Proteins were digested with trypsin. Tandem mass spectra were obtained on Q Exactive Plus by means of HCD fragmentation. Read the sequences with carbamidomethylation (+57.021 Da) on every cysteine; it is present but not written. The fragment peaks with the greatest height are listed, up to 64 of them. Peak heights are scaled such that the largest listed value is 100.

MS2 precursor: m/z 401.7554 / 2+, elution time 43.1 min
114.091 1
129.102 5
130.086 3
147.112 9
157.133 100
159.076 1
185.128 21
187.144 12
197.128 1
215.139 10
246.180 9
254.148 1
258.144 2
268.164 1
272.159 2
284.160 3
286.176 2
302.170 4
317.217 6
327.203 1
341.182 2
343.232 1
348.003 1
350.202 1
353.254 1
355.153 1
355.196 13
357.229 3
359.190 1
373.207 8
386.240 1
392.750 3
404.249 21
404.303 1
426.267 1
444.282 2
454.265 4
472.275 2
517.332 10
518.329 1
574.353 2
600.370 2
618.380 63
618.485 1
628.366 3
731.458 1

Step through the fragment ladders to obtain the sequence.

Converting the precursor at m/z 401.7554 (2+) to neutral mass gives 801.496 Da.

The y series is read from the C-terminus and starts from water plus a proton (19.018):
y1 147.112: +128.094 = K
y2 246.180: +99.068 = V
y3 317.217: +71.037 = A
y4 404.249: +87.032 = S
y5 517.332: +113.083 = L/I
y6 618.380: +101.048 = T
y7 731.458: +113.078 = L/I
MH+ - last y ion: 71.05 = A

Take a proton (1.007) as the start and read the b series from the N-terminus:
b2 185.128: +184.121 = a gap consistent with A + L/I
b3 286.176: +101.048 = T

The match is AITISAVK (calculated mass 801.496 Da). The ladders do not distinguish L from I.

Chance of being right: 99%
Assignments:
* 157.133 = a2
* 618.380 = y6
* 404.249 = y4
* 185.128 = b2
* 187.144 = internal-IT-CO
* 517.332 = y5
* 215.139 = internal-IT
* 246.180 = y2
* 147.112 = y1
* 373.207 = internal-TISA
* 317.217 = y3
* 129.102 = y1-H2O
* 302.170 = internal-TIS
* 284.160 = internal-TIS-H2O
* 130.086 = y1-NH3
* 392.750 = precursor-H2O²⁺
* 357.229 = y7-H2O²⁺
* 600.370 = y6-H2O
* 258.144 = internal-SAV
* 286.176 = b3
* 272.159 = internal-ISA
* 268.164 = b3-H2O
* 254.148 = internal-ISA-H2O
* 386.240 = y4-H2O
* 159.076 = internal-SA
* 197.128 = internal-IT-H2O
* 731.458 = y7